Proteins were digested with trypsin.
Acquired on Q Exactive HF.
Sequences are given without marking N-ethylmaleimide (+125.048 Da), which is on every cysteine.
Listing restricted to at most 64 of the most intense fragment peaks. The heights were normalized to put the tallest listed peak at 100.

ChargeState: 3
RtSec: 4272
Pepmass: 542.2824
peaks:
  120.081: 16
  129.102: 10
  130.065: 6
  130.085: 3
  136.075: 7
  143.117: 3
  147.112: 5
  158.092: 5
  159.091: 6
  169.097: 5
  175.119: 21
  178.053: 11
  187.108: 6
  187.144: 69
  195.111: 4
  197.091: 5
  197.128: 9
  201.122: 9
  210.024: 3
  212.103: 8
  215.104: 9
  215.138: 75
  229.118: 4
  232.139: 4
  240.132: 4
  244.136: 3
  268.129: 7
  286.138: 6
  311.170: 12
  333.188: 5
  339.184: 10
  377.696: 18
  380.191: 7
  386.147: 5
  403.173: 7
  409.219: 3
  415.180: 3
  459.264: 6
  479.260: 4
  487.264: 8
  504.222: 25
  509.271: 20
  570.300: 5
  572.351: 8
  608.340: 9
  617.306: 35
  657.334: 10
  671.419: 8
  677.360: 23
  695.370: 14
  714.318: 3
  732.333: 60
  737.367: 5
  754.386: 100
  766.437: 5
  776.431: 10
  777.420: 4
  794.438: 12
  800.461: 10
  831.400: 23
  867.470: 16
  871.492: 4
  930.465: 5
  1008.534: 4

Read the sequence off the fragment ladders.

In neutral form, the 3+ precursor at m/z 542.2824 has a mass of 1623.825 Da.

The y series is read from the C-terminus and starts from water plus a proton (19.018):
y1 175.119: +156.101 = R
y2 403.173: +228.054 = C(+125.05)
y3 504.222: +101.049 = T
y4 617.306: +113.084 = L/I
y5 732.333: +115.027 = D
y6 831.400: +99.067 = V
y7 930.465: +99.065 = V
The gap from the last y ion to the whole peptide (MH+) is 694.37, which corresponds to a stretch of undetermined residues

From a start of one proton (1.007), the b ions read from the N-terminal end:
b2 197.128: +196.121 = maybe P + V; order not shown
b(n) 509.271: +312.143 = a stretch of undetermined residues
b(n) 608.340: +99.069 = V
b(n) 695.370: +87.030 = S
b(n) 794.438: +99.068 = V
b(n) 1008.534: +214.096 = maybe D + V; order not shown

Sequence with mass gaps: [gap 196.121][gap 312.143]VSVVDLTCR. Leu and Ile weigh the same, so both are written L.

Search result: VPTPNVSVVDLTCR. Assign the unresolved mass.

VP weighs 196.121, for the gap of 196.121.
TPN weighs 312.143, for the gap of 312.143.
Total: 1623.829 Da calculated, 1623.825 Da from the precursor.

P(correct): 0.99
Ion assignments: 158.092 (y1-NH3) | 169.097 (internal VS-H2O) | 175.119 (y1) | 187.108 (internal VS) | 187.144 (internal LT-CO) | 197.128 (b2) | 201.122 (internal DL-CO) | 212.103 (internal PN) | 215.104 (internal VD) | 215.138 (internal LT) | 229.118 (internal DL) | 311.170 (internal PNV) | 386.147 (y2-NH3) | 403.173 (y2) | 504.222 (y3) | 509.271 (b5) | 608.340 (b6) | 617.306 (y4) | 677.360 (b7-H2O) | 695.370 (b7) | 714.318 (y5-H2O) | 732.333 (y5) | 754.386 (y13-H2O^2) | 776.431 (b8-H2O) | 777.420 (b8-NH3) | 794.438 (b8) | 831.400 (y6) | 930.465 (y7) | 1008.534 (b10)